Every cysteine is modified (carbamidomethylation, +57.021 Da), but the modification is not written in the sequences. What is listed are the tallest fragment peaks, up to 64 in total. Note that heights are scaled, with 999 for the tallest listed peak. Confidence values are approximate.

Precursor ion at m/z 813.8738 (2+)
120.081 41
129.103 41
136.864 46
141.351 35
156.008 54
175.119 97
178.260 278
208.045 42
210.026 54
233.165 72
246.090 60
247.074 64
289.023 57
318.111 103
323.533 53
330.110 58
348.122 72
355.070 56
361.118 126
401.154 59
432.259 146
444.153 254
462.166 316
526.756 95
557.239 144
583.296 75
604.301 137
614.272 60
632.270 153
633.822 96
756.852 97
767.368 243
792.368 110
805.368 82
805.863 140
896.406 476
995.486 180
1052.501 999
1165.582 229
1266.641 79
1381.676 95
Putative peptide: (carb)-AMDTLGVEYGDKER (90%)
Elemental formula: C67H107N19O26S | Mass error: -1.5 ppm | Matched intensity: 81% | Source protein: Guanine nucleotide-binding protein G(o) subunit alpha (Gnao1, P18872) | Position in protein: 87-100 | Protein's organism: Mus musculus | Observed mass: 1625.733 Da
Assignments:
| m/z | ion |
|---|---|
| 175.119 | y1 +R |
| 432.259 | y3 +KE |
| 604.301 | y5 +GD |
| 767.368 | y6 +Y |
| 896.406 | y7 +E |
| 995.486 | y8 +V |
| 1052.501 | y9 +G |
| 526.756 | y9^2 |
| 1165.582 | y10 +L |
| 583.296 | y10^2 |
| 1266.641 | y11 +T |
| 633.822 | y11^2 |
| 1381.676 | y12 +D |
| 756.852 | y13^2 +M |
| 246.090 | b2 +(carb)-AM |
| 361.118 | b3 +D |
| 462.166 | b4 +T |
| 632.270 | b6 +LG |
| 444.153 | b4-18 |
| 557.239 | b5-18 |
| 614.272 | b6-18 |
| 805.368 | p-17^2 |
| 247.074 | int(MD) |
| 330.110 | int(MDT-18) |
| 348.122 | int(MDT) |
| 805.863 | p-17^2 iso1 |

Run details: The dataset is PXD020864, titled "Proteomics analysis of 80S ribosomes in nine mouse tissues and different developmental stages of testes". Taxonomy: Mus musculus. Digest: trypsin. Run on Orbitrap Fusion Lumos, fragmented with HCD.